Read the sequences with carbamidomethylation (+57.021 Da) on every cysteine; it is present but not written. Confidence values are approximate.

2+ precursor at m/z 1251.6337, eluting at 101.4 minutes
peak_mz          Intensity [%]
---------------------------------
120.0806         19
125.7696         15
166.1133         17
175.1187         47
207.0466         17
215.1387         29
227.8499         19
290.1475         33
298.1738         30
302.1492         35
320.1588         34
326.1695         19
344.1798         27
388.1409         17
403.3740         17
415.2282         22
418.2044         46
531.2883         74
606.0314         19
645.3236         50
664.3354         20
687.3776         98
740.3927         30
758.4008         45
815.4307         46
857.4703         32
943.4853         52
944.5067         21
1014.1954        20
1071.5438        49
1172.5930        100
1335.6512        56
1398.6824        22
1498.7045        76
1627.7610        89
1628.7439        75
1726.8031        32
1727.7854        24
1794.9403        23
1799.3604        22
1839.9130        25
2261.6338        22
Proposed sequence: FATLTELVEYYTQQQGVLQDR [very strong, 99%]
Chemical formula: C112H172N28O37; Precursor error: +3.6 ppm; Protein match: Tyrosine-protein phosphatase non-receptor type 6 (PTPN6, P29350); Species: Homo sapiens; Observed mass: 2501.253 Da; Order taken from the database: F1-T3, L4-E6, G16-V17
Peak annotations:
175.1187: y1
290.1475: y2
418.2044: y3
531.2883: y4
687.3776: y6
815.4307: y7
943.4853: y8
1071.5438: y9
1172.5930: y10
1335.6512: y11
1498.7045: y12
1627.7610: y13
1726.8031: y14
1839.9130: y15
320.1588: b3
302.1492: b3-H2O
415.2282: b4-H2O
645.3236: b6-H2O
758.4008: b7-H2O
857.4703: b8-H2O
215.1387: int. TL
326.1695: int. LTE-H2O
344.1798: int. LTE
120.0806: F immonium

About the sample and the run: The sample under study is from Homo sapiens. Sample details: strain: VCaP; material: prostate cancer cell line. The enzyme used for digestion was trypsin. MS/MS on Q Exactive Plus, fragmentation by HCD.